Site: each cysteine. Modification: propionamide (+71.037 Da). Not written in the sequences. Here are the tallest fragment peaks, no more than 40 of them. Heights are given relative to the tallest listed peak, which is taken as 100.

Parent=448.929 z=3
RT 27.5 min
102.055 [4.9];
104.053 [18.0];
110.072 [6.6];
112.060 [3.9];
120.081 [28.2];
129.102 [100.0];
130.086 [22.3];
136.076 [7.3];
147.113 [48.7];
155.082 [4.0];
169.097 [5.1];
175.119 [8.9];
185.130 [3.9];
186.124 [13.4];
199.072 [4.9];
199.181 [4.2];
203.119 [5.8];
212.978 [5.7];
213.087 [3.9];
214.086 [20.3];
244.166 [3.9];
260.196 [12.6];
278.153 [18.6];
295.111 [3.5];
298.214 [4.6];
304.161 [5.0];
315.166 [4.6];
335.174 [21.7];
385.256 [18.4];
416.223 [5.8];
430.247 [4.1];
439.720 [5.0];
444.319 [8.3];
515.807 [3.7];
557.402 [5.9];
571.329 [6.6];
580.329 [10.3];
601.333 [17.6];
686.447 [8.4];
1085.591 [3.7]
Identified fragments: 147.113 y1 +K; 260.196 y2 +L; 444.319 y4 +AL; 557.402 y5 +L; 686.447 y6 +E; 515.807 y9(2+) +SEK; 580.329 y10(2+) +E; 186.124 b2 +GK; 315.166 b3 +E; 1085.591 b10; 129.102 y1-H2O; 130.086 y1-NH3; 571.329 y10-H2O(2+); 169.097 b2-NH3; 298.214 int LAL; 102.055 immonium E
Candidates: {"GKESEKELALLK": "99%"}
Formula: C59H105N15O20; Calculated mass: 1343.7660 Da; Bond coverage: 7 of 11; Protein match: Cation-dependent mannose-6-phosphate receptor (M6PR, P11456); Location: 41-52; Species: Bos taurus; Measured neutral mass: 1343.765 Da; Stretches of unproven order: G1-K2, S4-K6, A9-L10

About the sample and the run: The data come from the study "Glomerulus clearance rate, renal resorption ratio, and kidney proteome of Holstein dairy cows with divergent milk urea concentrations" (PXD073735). Organism(s): Bos taurus. Recorded for this sample: strain: German Holstein; material: kidney cortex and medulla; medium: total mixed ration, 15% crude protein. enzyme=trypsin. Instrument for these spectra: Q Exactive HF.